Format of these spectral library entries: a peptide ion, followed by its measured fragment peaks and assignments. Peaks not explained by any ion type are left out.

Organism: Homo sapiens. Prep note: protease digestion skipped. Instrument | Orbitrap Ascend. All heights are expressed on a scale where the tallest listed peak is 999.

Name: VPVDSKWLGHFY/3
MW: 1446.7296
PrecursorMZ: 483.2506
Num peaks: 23
110.071 96 immonium H
120.081 691 immonium F
136.076 441 immonium Y
159.092 131 immonium W
169.134 464 a2
182.081 353 y1
195.088 113 int(GH)
197.128 226 b2
308.173 85 int(LGH)
312.156 240 int(PVD)
329.150 304 y2
399.188 83 int(PVDS)
455.239 90 int(LGHF)
466.209 70 y3
523.231 221 y4
527.284 81 int(PVDSK)
636.316 218 y5
674.843 144 y11 2+
822.394 254 y6
1037.530 258 y8
1152.551 509 y9
1251.616 243 y10
1348.669 999 y11
Match confidence: 99%

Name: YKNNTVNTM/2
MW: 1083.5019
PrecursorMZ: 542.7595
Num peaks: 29
136.076 963 immonium Y
150.059 458 y1
188.103 240 int(NT-CO)
216.098 448 int(NT)
229.094 162 int(NN)
233.096 123 y2-H2O
251.106 999 y2
292.166 273 b2
312.130 204 int(NNT-H2O)
315.167 96 int(NTV)
330.141 148 int(NNT)
347.139 656 y3-H2O
348.122 353 y3-NH3
365.149 165 y3
429.211 145 int(NNTV)
459.720 96 b8-NH3 2+
520.254 144 b4
603.291 128 b5-H2O
604.277 109 b5-NH3
621.302 239 b5
702.356 282 b6-H2O
703.346 391 b6-NH3
720.369 715 b6
817.387 315 b7-NH3
834.411 802 b7
917.448 198 b8-H2O
918.440 193 b8-NH3
921.451 249 y8
935.460 167 b8
Match confidence: 99%